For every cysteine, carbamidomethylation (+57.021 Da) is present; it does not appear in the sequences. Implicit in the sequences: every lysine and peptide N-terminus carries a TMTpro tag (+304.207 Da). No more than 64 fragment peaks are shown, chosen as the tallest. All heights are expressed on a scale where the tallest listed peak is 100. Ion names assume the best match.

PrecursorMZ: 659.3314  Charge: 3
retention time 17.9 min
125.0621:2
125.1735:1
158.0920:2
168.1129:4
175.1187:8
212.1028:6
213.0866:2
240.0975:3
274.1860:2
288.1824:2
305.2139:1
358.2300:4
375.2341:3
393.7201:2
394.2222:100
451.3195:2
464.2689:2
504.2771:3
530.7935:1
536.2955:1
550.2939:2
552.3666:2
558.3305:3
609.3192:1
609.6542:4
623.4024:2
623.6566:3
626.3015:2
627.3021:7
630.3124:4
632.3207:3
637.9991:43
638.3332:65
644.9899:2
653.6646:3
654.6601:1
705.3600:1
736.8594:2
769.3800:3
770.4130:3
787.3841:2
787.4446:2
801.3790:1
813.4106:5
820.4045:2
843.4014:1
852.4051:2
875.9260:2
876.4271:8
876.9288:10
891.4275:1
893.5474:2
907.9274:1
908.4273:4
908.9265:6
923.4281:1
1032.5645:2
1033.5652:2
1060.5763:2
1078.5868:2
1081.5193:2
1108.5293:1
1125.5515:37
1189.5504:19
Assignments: 175.1187 = y1 +R | 274.1860 = y2 +V | 375.2341 = y3 +T | 504.2771 = y4 +E | 1189.5504 = y10 | 288.1824 = b2++ +NR | 787.4446 = b4 +PD | 394.2222 = b4++ | 550.2939 = b7++ +PNT | 736.8594 = b10++ +PM[Oxidation]E | 801.3790 = b11++ +E | 158.0920 = y1-NH3 | 813.4106 = y7-CH4SO | 1125.5515 = y10-CH4SO | 558.3305 = b2-NH3 | 770.4130 = b4-NH3 | 637.9991 = p-CH4SO+++ | 305.2139 = intact tag | 638.3332 = p-CH4SO+++ isotope
Best match: NRPDPNTPM[Oxidation]EETVR, confident, 98%
Modified residues: oxidation on M9 | Formula: C75[13C]7H135N23[15N]2O29S | Calculated mass: 1974.9754 Da | Precursor error: -1.5 ppm | Backbone bonds with an ion: 7 of 13 | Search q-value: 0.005 | From protein: Voltage-gated potassium channel subunit beta-2 (Kcnab2, P62482) | Precursor neutral mass: 1974.972 Da | Order taken from the database: N1-R2, P3-D4, P5-T7, P8-E10

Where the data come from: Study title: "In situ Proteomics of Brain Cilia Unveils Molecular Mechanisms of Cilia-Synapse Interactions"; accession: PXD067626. The sample is from Mus musculus. Recorded for this sample: extract: streptavidin-enriched biotinylated proteins; fraction: fraction 2. The proteins were cleaved with trypsin. Fragmentation technique: HCD.